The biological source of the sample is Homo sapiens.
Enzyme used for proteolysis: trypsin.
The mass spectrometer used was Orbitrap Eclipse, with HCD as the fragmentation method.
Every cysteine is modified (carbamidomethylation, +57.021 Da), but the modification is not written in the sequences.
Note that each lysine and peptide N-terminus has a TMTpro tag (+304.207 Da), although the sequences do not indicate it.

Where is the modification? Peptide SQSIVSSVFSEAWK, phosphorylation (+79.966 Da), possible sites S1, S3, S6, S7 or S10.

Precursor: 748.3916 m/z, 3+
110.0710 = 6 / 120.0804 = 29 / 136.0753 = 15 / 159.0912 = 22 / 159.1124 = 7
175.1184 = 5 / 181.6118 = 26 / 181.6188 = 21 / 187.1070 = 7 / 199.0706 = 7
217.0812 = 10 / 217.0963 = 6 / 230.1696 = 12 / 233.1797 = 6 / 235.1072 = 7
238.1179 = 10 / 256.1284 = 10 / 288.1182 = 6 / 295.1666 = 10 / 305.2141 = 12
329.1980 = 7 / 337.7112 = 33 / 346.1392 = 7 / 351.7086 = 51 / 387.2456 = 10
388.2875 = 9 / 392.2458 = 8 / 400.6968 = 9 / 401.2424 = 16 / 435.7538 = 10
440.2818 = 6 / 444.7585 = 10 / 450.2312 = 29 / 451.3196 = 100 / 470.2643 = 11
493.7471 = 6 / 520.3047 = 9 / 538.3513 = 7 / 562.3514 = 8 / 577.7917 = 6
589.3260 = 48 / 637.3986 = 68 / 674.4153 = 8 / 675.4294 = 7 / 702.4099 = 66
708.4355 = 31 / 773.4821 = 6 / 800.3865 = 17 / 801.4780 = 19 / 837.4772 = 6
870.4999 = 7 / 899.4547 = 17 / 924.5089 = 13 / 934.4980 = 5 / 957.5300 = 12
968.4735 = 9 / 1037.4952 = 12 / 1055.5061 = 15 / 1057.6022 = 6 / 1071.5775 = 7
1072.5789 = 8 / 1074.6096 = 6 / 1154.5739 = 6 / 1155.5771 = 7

Localized to S3: SQS[+79.9663]IVSSVFSEAWK. Localization to S3 is in line with b1+ at 392.2458 and b2+ at 520.3047; localization to S1 is not. The site that agrees with b4+ at 800.3865 and b5+ at 899.4547 is S3 and not S6. Fits S3, not S7: b4+ at 800.3865 and b5+ at 899.4547.

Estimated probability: 99%
Ion assignments:
* 120.08 = Imm-F
* 159.09 = Imm-W
* 159.11 = internal VS-CO
* 187.11 = internal VS
* 199.07 = internal SE-H2O
* 217.08 = internal SE
* 217.10 = internal FS-H2O
* 235.11 = internal FS
* 288.12 = internal SEA
* 305.21 = intact tag
* 392.25 = b1+
* 451.32 = y1+
* 520.30 = b2+
* 589.33 = b3-H3PO4+
* 637.40 = y2+
* 702.41 = b4-H3PO4+
* 708.44 = y3+
* 800.39 = b4+
* 801.48 = b5-H3PO4+
* 837.48 = y4+
* 899.45 = b5+
* 924.51 = y5+
* 968.47 = b6-H2O+
* 1055.51 = b7-H2O+
* 1071.58 = y6+
* 1072.58 = y6+ isotope
* 1074.61 = b8-H3PO4+
* 1154.57 = b8-H2O+
* 1155.58 = b8-H2O+ isotope